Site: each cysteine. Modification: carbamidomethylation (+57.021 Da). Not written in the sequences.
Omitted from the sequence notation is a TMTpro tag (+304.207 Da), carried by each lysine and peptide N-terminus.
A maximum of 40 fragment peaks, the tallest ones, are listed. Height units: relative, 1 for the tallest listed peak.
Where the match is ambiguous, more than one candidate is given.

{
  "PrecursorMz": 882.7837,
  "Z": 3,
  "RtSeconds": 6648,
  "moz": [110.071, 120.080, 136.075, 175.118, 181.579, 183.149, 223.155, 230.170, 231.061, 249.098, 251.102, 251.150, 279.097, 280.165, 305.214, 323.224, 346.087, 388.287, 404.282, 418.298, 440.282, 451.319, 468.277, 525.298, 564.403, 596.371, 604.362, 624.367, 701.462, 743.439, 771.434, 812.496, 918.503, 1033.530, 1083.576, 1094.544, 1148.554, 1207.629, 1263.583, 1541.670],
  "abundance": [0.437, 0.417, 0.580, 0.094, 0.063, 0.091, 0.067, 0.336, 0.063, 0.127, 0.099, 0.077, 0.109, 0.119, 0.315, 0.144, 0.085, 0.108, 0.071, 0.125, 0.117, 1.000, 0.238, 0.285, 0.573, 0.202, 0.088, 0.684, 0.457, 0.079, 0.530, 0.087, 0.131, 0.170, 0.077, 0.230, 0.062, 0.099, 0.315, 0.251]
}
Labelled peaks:
- H immonium, 110.071
- F immonium, 120.080
- Y immonium, 136.075
- HL-28 internal, 223.155
- DD internal, 231.061
- DY-28 internal, 251.102
- HL internal, 251.150
- DY internal, 279.097
- whole tag, 305.214
- DDD internal, 346.087
- a1, 440.282
- y1, 451.319
- b1, 468.277
- b2, 525.298
- y2, 564.403
- a3, 596.371
- b3, 624.367
- y3, 701.462
- a4, 743.439
- b4, 771.434
- y4-17, 812.496
- b5, 918.503
- b6, 1033.530
- b7, 1148.554
- b8, 1263.583
- b10, 1541.670
Call: YGVFFDDDYDYLQHLK
Confidence: very strong
Runners-up: nothing close
Mods: only the fixed ones
Elemental formula: C113[13C]14H178N22[15N]4O35
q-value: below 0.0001
Species: Mus musculus
Measured neutral mass: 2645.329 Da

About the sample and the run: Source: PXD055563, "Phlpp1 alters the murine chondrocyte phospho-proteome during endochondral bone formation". The material is from Mus musculus. Peptides were produced with trypsin as the protease. Note that the instrument was Orbitrap Fusion Lumos.